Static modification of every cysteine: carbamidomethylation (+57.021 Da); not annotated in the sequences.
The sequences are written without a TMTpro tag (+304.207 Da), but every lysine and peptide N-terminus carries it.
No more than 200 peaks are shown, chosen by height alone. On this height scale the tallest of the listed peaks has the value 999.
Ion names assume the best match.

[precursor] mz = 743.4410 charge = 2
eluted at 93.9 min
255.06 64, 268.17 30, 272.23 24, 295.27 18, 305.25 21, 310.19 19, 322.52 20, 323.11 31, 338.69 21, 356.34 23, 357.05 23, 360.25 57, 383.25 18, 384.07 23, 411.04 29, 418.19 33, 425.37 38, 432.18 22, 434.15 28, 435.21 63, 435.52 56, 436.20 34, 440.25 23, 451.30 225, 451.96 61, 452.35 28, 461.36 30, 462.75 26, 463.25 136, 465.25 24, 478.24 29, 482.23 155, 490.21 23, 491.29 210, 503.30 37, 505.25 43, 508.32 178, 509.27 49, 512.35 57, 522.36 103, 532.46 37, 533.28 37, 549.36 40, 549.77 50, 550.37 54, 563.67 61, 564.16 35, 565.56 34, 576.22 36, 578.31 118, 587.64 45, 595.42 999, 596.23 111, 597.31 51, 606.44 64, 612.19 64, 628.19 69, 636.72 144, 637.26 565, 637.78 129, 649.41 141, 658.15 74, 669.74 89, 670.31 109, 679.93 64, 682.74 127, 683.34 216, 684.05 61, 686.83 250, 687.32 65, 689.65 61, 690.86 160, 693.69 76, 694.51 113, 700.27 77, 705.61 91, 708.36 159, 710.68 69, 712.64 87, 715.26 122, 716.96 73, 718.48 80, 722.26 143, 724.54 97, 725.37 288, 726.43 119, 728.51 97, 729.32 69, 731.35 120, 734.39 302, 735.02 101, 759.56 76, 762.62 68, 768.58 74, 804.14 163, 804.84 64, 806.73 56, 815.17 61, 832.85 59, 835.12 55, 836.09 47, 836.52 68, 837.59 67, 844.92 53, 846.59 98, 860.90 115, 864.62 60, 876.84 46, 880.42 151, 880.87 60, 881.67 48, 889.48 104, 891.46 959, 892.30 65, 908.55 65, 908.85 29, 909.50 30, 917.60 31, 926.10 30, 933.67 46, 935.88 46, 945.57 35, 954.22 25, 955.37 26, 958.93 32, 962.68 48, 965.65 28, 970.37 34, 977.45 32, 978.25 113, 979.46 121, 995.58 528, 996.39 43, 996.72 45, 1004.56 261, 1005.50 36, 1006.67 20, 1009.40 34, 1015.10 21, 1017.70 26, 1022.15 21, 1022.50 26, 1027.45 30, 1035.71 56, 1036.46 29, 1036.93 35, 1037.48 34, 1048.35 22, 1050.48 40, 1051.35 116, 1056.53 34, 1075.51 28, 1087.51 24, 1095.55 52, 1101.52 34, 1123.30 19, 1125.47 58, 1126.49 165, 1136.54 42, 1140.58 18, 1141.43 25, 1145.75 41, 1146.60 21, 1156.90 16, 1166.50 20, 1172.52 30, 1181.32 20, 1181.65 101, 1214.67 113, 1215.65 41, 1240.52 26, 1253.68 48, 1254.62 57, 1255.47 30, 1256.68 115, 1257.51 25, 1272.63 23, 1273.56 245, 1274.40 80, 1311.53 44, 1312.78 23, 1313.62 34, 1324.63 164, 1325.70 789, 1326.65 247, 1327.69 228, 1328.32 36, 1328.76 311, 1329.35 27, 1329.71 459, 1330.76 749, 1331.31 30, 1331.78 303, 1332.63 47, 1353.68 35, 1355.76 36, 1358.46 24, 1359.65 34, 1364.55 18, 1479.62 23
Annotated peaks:
- 272.23: y2
- 482.23: y4
- 595.42: y5
- 724.54: y6
- 908.55: y8
- 995.58: y9
- 491.29: b1
- 578.31: b2
- 649.41: b3
- 891.46: b5
- 1004.56: b6
- 1101.52: b7
- 1214.67: b8
- 465.25: y4-NH3
- 463.25: a1
- 550.37: a2
- 734.39: p-H2O 2+
- 596.23: y5 iso1
- 892.30: b5 iso1
- 996.39: y9 iso1
- 1005.50: b6 iso1
- 1215.65: b8 iso1
Hits:
- WSALELPLPR (99%)
Chemical formula: C64[13C]7H113N15[15N]2O17; Monoisotopic mass: 1484.8676 Da; Precursor mass error: -0.1 ppm; Matched intensity: 24%; Bond coverage: 8 of 9; Organism: Streptomyces formicae; Measured neutral mass: 1484.867 Da

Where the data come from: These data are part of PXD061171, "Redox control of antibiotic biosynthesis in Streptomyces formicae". The specimen is from Streptomyces formicae. Sample details: material: whole-cell biomass; medium: SFM agar; time: 5 days growth. Digestion: trypsin. Instrument and fragmentation method: Orbitrap Eclipse, CID. Expect fragment mass errors of up to 0.5 m/z.